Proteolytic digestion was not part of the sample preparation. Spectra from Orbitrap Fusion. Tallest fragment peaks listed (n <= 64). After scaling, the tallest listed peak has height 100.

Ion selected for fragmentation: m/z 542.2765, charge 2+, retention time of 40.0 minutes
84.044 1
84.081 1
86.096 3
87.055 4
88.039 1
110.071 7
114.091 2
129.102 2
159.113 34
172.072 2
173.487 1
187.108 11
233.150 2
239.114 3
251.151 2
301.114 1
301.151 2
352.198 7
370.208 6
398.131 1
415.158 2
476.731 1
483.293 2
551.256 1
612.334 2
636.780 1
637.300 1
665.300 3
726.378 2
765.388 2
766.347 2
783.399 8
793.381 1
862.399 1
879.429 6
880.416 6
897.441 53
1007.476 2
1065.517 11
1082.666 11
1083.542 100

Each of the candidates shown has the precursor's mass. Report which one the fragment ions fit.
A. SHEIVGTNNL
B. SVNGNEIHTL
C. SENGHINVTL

Choice B, SVNGNEIHTL. Ion matches (b and y): 1 for A, 10 for B and 2 for C.

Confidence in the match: 0.99
Peaks accounted for: 1083.542 prec+; 897.441 y8+; 159.113 a2+; 187.108 b2+; 783.399 y7+; 110.071 immonium H; 352.198 y3-H2O+; 370.208 y3+; 880.416 y8-NH3+; 879.429 y8-H2O+; 87.055 immonium N; 86.096 immonium L/I; 239.114 internal HT; 726.378 y6+; 415.158 internal NGNE; 483.293 y4+; 114.091 y1-H2O+; 251.151 internal IH; 612.334 y5+; 172.072 internal NG; 301.151 b3+; 765.388 y7-H2O+; 233.150 y2+; 476.731 b9++; 301.114 internal GNE; 84.044 immonium E-H2O